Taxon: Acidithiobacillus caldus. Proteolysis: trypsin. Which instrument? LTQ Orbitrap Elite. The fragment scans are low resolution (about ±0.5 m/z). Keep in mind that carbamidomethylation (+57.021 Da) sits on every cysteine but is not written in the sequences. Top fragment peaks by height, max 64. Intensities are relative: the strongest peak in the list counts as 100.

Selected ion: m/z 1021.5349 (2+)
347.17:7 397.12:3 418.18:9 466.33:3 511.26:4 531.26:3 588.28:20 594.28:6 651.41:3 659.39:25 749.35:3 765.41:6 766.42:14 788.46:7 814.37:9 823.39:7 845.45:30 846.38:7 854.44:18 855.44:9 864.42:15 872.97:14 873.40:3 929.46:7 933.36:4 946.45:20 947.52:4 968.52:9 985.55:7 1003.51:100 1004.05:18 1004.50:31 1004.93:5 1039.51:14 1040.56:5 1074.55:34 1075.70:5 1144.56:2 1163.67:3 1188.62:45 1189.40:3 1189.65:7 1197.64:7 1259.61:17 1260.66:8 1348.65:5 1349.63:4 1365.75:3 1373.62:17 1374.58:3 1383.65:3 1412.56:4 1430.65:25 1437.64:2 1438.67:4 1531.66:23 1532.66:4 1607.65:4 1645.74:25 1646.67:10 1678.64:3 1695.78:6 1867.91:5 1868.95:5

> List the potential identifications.
ALIVNTGNANAGTGEAGLATAR
Probability: 99%

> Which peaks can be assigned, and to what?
{"347.17": "y3", "418.18": "y4", "531.26": "y5", "588.28": "y6", "659.39": "y7", "788.46": "y8", "845.45": "y9", "946.45": "y10", "1003.51": "y11", "1074.55": "y12", "1188.62": "y13", "1259.61": "y14", "1373.62": "y15", "1430.65": "y16", "1531.66": "y17", "1645.74": "y18", "823.39": "y18++", "872.97": "y19++", "397.12": "b4", "511.26": "b5", "854.44": "b9", "968.52": "b10", "1039.51": "b11", "1197.64": "b13", "1383.65": "b15", "1695.78": "b19", "1867.91": "b21", "985.55": "y11-H2O", "1412.56": "y16-H2O", "814.37": "y18-H2O++", "594.28": "b6-H2O", "651.41": "b7-H2O", "765.41": "b8-H2O", "1365.75": "b15-H2O", "1437.64": "b16-NH3", "766.42": "b8-NH3 or y17++", "864.42": "y19-H2O++ or y19-NH3++", "846.38": "y9 isotope", "855.44": "b9 isotope", "947.52": "y10 isotope", "1040.56": "b11 isotope", "1075.70": "y12 isotope", "1260.66": "y14 isotope", "1374.58": "y15 isotope", "1532.66": "y17 isotope", "1646.67": "y18 isotope", "1868.95": "b21 isotope"}

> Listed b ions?
b4, b5, b9, b10, b11, b13, b15, b19 and b21.

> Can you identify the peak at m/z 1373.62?
Ion: y15. m/z: 1373.62. Corresponds to the last 15 residues (NANAGTGEAGLATAR), charge 1+.